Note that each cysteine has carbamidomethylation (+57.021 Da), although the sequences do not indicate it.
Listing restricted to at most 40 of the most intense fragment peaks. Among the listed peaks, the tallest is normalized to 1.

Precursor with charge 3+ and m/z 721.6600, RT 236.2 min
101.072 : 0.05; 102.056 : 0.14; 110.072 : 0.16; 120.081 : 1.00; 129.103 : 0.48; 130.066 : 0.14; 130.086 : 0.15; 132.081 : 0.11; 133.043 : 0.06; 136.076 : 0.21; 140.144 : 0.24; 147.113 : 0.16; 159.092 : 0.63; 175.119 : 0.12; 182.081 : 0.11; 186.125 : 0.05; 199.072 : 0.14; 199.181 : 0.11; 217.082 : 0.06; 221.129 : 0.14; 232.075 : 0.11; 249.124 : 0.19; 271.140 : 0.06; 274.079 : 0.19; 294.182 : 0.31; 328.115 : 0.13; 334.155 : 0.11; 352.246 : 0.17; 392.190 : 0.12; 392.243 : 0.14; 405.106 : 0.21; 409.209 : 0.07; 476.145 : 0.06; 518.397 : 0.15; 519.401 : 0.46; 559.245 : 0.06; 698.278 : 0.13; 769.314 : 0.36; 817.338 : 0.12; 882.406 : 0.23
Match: EFSEENVLFWLACEDFK (90%)
Elemental formula: C100H139N21O31S | Monoisotopic mass: 2161.9667 Da | Mass error: -3.9 ppm | Measured neutral mass: 2161.958 Da | Order not fixed by the main ion series: E1-W10, C13-E14
Ion assignments:
a1	102.056
imm. F	120.081
y1-18	129.103
y1-17	130.086
imm. C(cam)	133.043
y1	147.113
imm. W	159.092
internal-SE-18	199.072
internal-SE	217.082
internal-AC	232.075
a2	249.124
y2	294.182
internal-FW	334.155
internal-CED	405.106
y3	409.209
internal-ACED	476.145
y5	698.278
y6	769.314
b7-18	817.338
y7	882.406

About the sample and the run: Material from Homo sapiens was analysed. The proteins were cleaved with trypsin. The experiment used HCD for fragmentation.